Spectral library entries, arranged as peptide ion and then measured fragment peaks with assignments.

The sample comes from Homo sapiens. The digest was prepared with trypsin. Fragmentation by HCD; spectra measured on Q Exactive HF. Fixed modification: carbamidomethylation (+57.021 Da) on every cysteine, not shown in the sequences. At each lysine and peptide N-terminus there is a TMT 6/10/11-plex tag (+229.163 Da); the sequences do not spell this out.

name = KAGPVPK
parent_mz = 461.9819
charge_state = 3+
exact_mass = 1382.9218
No.;M/Z;INTENSITY;Annotation
1;110.072;15;
2;169.134;5;
3;173.150;4;
4;175.156;3;
5;176.160;4;
6;186.153;4;
7;188.160;9;
8;209.037;6;
9;209.043;5;
10;230.170;73;cleaved tag
11;247.197;5;
12;280.220;23;
13;294.218;16;b1^2
14;298.176;3;
15;302.731;4;
16;313.244;3;
17;315.202;5;
18;315.259;4;
19;316.200;4;
20;318.213;4;
21;343.254;3;
22;344.249;38;
23;358.247;46;b3^2
24;359.028;6;
25;372.281;3;
26;376.276;16;y1
27;392.776;4;
28;406.773;15;b4^2
29;429.302;5;
30;429.794;38;
31;432.313;5;
32;441.808;3;
33;442.310;38;
34;456.308;11;b5^2
35;472.297;5;
36;473.329;100;y2
37;513.839;3;
38;543.334;4;
39;546.380;3;
40;557.360;5;
41;558.361;6;
42;559.434;4;a1
43;560.372;5;
44;572.398;5;y3
45;577.887;4;
46;587.428;12;b1
47;613.405;8;
48;613.905;16;
49;629.419;4;
50;669.450;13;y4
51;700.456;6;
52;701.455;13;
53;703.466;7;
54;715.486;8;b3
55;725.487;4;
56;726.485;5;
57;728.496;4;
58;753.482;3;
59;754.481;5;
60;780.481;7;y6-NH3
61;883.613;8;a5
62;911.609;3;b5
63;1067.675;3;
64;1069.675;6;
Confidence: 99%

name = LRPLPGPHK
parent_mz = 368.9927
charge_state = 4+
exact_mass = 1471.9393
No.;M/Z;INTENSITY;Annotation
1;110.072;73;imm. H
2;112.087;3;imm. R-NH3
3;115.087;9;
4;120.081;6;
5;155.082;4;int PG
6;156.077;3;
7;175.119;4;
8;176.160;5;
9;183.149;6;
10;188.160;6;
11;207.124;4;int PH-CO
12;208.859;5;
13;230.170;72;cleaved tag
14;230.176;3;
15;235.119;4;int PH
16;248.181;23;
17;250.181;8;b2^2
18;252.830;5;
19;257.171;17;y2^2
20;289.208;3;
21;290.194;9;b3-NH3^2
22;298.708;3;b3^2
23;305.697;7;y3^2
24;310.213;3;
25;315.259;5;a1
26;331.254;5;
27;334.208;6;y4^2
28;341.252;35;
29;343.254;6;b1
30;347.252;3;
31;349.244;6;
32;355.250;36;b4^2
33;359.249;3;y1-NH3
34;360.280;5;
35;362.567;4;
36;364.718;3;
37;375.272;3;
38;376.276;89;y1
39;377.239;22;
40;381.781;4;
41;382.734;8;y5^2
42;389.779;10;
43;403.776;14;b5^2
44;418.289;39;
45;431.785;3;
46;432.287;100;b6^2
47;457.333;4;
48;462.328;5;
49;466.815;3;
50;471.774;3;
51;477.323;11;
52;480.813;5;b7^2
53;482.329;28;b2-NH3
54;485.772;5;
55;490.322;12;
56;513.335;30;y2
57;610.387;3;y3
58;664.470;4;
59;667.408;4;y4
60;681.497;4;a4
61;692.466;16;b4-NH3
62;706.440;5;
63;709.492;7;b4
64;863.567;4;b6
Confidence: 99%

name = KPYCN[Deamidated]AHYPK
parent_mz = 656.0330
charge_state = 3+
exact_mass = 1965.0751
No.;M/Z;INTENSITY;Annotation
1;110.072;82;imm. H
2;173.150;6;
3;175.119;5;
4;176.160;7;
5;186.153;4;
6;188.160;5;
7;208.332;10;
8;209.103;12;int AH
9;230.170;88;cleaved tag
10;230.176;8;
11;233.129;5;
12;247.197;6;
13;273.135;10;int HY-CO
14;280.220;10;
15;294.217;6;b1^2
16;298.690;17;
17;301.129;5;int HY
18;307.695;11;
19;315.203;4;
20;315.259;5;
21;319.210;4;
22;343.254;9;
23;374.120;6;
24;376.276;55;y1
25;410.278;6;
26;429.302;5;
27;430.299;5;
28;432.312;4;
29;433.311;6;
30;459.313;5;
31;472.297;10;
32;473.329;100;y2
33;477.324;54;
34;487.308;6;
35;490.294;10;
36;504.291;5;b4^2
37;513.297;7;
38;525.813;6;
39;559.329;7;
40;559.434;11;a1
41;561.805;47;b5^2
42;587.428;30;b1
43;596.373;8;
44;597.324;9;b6^2
45;599.388;5;
46;614.383;35;
47;616.351;23;
48;636.392;18;y3
49;651.855;9;
50;665.853;5;b7^2
51;671.392;5;
52;699.387;13;
53;727.465;5;
54;763.385;8;
55;814.498;9;
56;827.447;10;
57;844.487;9;y5
58;891.444;4;
59;941.490;7;
60;965.476;5;
61;967.485;4;
62;968.484;5;
63;1122.603;10;b5
64;1193.641;5;b6
Confidence: 99%

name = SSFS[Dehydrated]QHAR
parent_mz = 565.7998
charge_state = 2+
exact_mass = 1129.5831
No.;M/Z;INTENSITY;Annotation
1;110.072;100;imm. H
2;112.087;7;imm. R-NH3
3;115.087;4;
4;116.071;5;
5;120.081;7;imm. F
6;158.093;11;y1-NH3
7;173.150;4;
8;175.119;50;y1
9;181.108;5;int HA-CO
10;186.153;5;
11;188.160;6;
12;209.103;15;int HA
13;209.248;8;
14;221.103;3;
15;226.130;5;
16;229.130;5;y2-NH3
17;230.170;34;cleaved tag
18;230.177;5;
19;246.156;9;y2
20;249.098;5;
21;272.114;7;
22;289.141;13;
23;289.207;10;a1
24;290.125;7;
25;300.109;5;
26;305.172;4;
27;317.135;5;int S[Dehydrated]QH-H2O
28;317.202;16;b1
29;318.120;14;
30;335.146;21;int S[Dehydrated]QH
31;366.188;17;y3-NH3
32;376.239;14;a2
33;383.215;7;y3
34;386.224;6;b2-H2O
35;389.157;5;
36;404.234;34;b2
37;406.183;12;int S[Dehydrated]QHA
38;443.226;6;b6^2
39;503.236;4;
40;505.297;3;
41;511.274;6;y4
42;523.308;26;a3
43;528.231;4;
44;533.293;4;b3-H2O
45;546.242;8;
46;551.303;27;b3
47;557.286;3;precursor-NH3^2
48;563.268;15;y5-NH3
49;568.329;3;
50;580.295;33;y5
51;620.324;39;b4
52;637.351;14;
53;720.387;19;a5
54;748.383;42;b5
55;814.395;8;y7
56;857.447;3;a6
57;885.443;5;b6
58;901.427;9;
59;955.444;4;
60;958.452;6;
61;972.464;19;
62;973.465;22;
63;975.473;11;
64;976.473;31;
Confidence: 90%

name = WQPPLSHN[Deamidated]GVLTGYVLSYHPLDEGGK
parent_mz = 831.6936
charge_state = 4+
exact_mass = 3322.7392
No.;M/Z;INTENSITY;Annotation
1;110.072;100;imm. H
2;119.049;5;
3;120.081;9;
4;136.076;62;imm. Y
5;159.092;6;imm. W
6;173.150;9;
7;183.149;23;int PL-CO
8;211.144;8;int PL
9;225.098;7;int SH
10;227.103;13;
11;230.170;47;cleaved tag
12;230.177;18;
13;235.119;4;int HP
14;235.144;5;
15;253.093;4;int HN[Deamidated]
16;301.207;5;
17;326.171;8;int PLD
18;376.276;13;y1
19;384.297;15;
20;390.166;5;
21;416.249;16;b1
22;433.297;8;y2
23;448.276;7;
24;490.319;21;y3
25;516.313;7;a2
26;532.290;6;y8-H2O^2
27;544.308;58;b2
28;561.357;34;
29;619.361;21;y4
30;624.322;10;b9^2
31;632.397;18;
32;650.852;5;
33;659.859;8;
34;673.856;9;b10^2
35;674.357;11;b10^2+i
36;676.382;5;
37;701.418;8;
38;719.429;26;
39;730.399;5;b11^2
40;730.900;6;b11^2+i
41;733.405;18;
42;734.383;15;y5
43;772.419;6;y12^2
44;790.406;5;
45;800.429;6;b13-H2O^2
46;800.930;7;b13-H2O^2+i
47;809.433;6;b13^2
48;811.462;6;
49;823.503;7;a5
50;847.471;9;y6
51;848.431;14;
52;851.498;13;b5
53;876.967;6;
54;877.468;8;
55;890.964;7;b14^2
56;891.467;13;b14^2+i
57;910.531;6;a6
58;920.519;5;b6-H2O
59;938.530;14;b6
60;944.525;53;y7
61;1058.568;14;b7-NH3
62;1081.586;5;y8
63;1108.588;6;precursor^3
64;1109.592;6;
Confidence: 95%